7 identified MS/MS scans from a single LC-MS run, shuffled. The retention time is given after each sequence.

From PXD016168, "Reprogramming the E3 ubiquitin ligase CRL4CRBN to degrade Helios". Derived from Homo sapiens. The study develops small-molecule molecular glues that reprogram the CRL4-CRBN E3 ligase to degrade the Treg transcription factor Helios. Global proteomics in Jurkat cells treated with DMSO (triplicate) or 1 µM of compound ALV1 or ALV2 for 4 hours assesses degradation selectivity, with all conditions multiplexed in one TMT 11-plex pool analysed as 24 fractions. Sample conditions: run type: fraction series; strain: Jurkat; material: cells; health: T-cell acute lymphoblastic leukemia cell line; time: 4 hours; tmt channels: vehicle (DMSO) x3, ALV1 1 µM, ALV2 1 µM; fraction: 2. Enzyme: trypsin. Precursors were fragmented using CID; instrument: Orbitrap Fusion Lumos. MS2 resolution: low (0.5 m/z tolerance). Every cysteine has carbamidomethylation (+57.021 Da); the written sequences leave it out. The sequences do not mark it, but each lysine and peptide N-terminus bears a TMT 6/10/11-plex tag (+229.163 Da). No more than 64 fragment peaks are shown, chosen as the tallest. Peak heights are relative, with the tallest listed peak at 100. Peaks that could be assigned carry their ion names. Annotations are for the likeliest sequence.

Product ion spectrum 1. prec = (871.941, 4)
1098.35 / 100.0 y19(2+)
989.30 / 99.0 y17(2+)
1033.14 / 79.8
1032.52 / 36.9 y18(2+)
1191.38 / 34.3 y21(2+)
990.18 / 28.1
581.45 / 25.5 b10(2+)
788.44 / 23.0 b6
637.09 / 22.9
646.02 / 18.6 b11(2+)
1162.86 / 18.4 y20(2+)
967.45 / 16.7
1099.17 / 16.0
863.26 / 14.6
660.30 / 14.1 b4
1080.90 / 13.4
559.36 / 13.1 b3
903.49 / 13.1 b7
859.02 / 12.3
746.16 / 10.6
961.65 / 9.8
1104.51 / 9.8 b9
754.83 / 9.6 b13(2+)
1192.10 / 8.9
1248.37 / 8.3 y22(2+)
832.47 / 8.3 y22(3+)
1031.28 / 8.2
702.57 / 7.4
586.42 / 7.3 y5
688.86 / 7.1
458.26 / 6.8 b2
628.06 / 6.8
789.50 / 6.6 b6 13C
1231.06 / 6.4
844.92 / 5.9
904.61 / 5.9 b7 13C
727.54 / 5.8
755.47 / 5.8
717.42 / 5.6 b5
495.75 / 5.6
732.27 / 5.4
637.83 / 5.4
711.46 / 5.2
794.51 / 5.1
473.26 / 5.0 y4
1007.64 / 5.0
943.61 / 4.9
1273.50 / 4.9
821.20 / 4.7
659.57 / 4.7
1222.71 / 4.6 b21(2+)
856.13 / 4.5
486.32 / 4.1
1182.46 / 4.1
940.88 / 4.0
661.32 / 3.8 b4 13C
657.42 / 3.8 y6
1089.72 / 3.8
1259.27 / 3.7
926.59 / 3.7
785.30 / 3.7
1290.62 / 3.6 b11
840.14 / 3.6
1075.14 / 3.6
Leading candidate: EVTTGADSNGEMSPAELLHFQQQQALQVAR
Posterior probability: 0.99
tR = 152.7 min

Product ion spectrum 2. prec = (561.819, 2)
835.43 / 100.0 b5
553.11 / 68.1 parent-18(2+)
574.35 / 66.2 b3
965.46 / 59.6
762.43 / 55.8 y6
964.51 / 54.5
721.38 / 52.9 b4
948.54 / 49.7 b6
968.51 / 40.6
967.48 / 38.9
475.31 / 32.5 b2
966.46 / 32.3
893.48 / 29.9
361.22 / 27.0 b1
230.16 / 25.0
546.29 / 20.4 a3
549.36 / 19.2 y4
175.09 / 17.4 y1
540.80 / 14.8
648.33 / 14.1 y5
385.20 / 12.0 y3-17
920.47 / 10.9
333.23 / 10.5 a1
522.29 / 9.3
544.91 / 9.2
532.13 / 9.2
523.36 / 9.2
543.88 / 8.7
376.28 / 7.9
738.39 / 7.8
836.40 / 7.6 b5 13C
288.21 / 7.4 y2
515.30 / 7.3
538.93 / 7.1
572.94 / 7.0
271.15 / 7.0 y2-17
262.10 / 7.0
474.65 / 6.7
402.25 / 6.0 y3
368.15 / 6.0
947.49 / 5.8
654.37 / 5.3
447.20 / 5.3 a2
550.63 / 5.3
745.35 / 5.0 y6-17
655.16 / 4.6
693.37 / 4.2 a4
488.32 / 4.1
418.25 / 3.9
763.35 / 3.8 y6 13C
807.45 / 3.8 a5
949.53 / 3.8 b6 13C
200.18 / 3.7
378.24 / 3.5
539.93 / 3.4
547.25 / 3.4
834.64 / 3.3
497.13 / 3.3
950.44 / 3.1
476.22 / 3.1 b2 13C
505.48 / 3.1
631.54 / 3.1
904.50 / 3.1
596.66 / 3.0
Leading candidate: MNVFNIR
Posterior probability: 0.99
tR = 99.1 min

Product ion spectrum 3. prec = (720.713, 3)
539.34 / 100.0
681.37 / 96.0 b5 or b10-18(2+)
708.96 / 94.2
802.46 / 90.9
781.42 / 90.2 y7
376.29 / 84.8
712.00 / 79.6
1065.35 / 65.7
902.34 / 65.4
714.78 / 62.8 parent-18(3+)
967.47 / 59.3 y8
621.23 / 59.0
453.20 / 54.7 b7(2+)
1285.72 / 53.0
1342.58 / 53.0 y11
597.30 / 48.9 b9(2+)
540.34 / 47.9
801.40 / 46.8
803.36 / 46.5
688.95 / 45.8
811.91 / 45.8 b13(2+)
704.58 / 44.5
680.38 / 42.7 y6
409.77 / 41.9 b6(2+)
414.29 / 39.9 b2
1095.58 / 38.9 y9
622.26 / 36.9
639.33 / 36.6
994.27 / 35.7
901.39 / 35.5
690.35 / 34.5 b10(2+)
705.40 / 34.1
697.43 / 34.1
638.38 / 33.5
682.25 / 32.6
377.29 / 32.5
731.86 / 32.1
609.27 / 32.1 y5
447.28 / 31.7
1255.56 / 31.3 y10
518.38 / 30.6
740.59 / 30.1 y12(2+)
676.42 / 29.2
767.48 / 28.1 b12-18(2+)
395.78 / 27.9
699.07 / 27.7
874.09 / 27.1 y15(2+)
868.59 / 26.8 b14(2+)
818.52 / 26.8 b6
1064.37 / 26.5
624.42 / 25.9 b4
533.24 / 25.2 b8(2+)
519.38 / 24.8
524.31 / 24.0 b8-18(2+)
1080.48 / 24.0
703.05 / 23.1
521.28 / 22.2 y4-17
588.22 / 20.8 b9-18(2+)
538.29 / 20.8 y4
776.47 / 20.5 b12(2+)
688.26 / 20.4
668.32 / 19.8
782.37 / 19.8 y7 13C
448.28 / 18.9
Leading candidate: AIPLGHSCQWTAALYSR
Posterior probability: 0.99
tR = 120.8 min

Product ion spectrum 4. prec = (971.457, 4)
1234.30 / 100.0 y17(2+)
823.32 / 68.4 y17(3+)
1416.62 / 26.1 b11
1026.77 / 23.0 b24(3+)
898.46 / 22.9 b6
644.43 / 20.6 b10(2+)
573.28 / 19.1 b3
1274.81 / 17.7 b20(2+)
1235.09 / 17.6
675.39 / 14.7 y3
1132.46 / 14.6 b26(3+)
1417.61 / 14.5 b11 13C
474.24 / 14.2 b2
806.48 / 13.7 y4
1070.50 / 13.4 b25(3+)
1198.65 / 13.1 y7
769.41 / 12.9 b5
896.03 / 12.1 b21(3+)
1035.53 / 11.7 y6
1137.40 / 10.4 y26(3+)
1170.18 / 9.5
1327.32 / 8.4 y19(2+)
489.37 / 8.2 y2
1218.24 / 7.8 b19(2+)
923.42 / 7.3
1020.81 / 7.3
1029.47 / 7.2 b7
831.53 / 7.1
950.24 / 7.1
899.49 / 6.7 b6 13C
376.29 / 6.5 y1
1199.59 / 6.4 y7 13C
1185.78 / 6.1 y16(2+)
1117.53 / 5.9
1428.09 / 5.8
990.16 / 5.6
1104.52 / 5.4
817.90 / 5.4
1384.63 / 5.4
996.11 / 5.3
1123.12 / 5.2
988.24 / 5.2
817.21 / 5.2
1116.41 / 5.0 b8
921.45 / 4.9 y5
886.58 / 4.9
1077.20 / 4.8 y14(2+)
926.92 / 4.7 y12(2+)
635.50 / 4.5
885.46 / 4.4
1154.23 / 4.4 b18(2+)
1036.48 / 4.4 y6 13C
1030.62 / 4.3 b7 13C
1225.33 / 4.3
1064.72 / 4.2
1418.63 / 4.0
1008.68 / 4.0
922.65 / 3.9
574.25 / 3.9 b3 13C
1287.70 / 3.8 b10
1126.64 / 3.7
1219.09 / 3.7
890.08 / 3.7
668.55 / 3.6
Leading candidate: EDVPVEMSNGEPGCHYFEQLHYNDMWLK
Posterior probability: 0.99
tR = 167.1 min

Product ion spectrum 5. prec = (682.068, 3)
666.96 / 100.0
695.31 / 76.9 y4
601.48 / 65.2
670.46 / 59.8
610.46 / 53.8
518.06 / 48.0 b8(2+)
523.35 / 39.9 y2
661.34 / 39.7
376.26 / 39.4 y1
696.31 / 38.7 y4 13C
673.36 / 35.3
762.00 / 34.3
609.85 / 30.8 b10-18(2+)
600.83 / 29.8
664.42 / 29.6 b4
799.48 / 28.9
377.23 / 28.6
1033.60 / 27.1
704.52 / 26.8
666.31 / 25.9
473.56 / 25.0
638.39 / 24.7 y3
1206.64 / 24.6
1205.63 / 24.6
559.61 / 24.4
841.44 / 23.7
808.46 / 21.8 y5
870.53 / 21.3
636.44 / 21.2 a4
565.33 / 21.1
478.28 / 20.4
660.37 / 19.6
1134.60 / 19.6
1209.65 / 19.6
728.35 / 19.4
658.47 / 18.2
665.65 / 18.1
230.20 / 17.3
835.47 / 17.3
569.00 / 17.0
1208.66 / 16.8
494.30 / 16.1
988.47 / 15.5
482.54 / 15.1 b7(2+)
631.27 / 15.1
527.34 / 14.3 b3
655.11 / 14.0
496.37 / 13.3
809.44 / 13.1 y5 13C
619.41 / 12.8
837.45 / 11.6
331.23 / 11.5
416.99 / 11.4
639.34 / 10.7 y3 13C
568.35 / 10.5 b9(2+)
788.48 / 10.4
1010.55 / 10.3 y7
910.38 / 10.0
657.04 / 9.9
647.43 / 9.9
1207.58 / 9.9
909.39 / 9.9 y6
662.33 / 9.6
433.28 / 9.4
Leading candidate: AIIHVSLATTLGDM(ox)K
Posterior probability: 0.99
tR = 128.6 min

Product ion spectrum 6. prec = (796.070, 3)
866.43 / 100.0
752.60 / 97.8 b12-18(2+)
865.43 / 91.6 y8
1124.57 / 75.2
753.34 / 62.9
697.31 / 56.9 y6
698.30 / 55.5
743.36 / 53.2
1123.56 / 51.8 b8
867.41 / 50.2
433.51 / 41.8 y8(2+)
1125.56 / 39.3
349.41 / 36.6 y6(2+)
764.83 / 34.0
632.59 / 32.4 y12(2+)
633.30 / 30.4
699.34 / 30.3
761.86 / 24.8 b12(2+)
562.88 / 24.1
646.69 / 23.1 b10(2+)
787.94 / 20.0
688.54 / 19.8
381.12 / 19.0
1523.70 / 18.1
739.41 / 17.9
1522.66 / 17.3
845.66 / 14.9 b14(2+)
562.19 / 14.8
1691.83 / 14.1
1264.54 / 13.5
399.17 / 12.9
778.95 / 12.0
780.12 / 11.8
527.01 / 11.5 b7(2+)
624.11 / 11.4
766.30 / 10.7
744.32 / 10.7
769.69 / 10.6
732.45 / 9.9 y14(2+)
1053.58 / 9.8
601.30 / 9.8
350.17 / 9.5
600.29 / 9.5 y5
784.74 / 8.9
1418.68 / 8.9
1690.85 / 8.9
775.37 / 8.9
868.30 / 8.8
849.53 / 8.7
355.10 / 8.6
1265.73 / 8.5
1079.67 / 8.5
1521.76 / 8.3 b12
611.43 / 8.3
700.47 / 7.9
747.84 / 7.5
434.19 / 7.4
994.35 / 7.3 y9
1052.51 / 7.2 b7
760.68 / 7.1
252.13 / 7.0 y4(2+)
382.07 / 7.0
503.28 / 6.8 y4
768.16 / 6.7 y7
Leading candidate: EPELPQEAPATEPAPPPACR
Posterior probability: 0.99
tR = 68.5 min

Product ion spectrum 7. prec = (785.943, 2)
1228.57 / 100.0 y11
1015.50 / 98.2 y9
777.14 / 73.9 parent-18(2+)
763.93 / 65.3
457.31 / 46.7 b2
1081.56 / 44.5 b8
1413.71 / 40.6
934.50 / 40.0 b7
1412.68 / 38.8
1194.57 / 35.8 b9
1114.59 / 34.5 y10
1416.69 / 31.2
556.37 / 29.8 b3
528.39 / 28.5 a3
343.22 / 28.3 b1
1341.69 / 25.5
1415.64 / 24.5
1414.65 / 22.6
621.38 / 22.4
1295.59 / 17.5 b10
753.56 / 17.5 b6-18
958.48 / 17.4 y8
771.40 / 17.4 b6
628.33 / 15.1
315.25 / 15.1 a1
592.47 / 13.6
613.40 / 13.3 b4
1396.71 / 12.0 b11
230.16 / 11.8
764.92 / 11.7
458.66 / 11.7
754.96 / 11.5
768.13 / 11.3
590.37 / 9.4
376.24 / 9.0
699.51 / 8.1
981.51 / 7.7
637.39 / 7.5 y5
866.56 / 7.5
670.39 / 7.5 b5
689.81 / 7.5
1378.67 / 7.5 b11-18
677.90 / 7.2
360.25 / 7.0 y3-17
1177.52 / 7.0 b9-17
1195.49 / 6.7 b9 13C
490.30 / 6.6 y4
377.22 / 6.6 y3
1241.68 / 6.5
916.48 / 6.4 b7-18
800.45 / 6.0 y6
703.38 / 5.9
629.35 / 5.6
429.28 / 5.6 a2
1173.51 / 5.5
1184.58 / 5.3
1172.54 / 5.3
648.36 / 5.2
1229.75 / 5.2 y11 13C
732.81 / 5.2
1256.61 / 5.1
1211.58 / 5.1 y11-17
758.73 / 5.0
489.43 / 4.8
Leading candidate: LNVGGTYFLTTR
Posterior probability: 0.99
tR = 132.4 min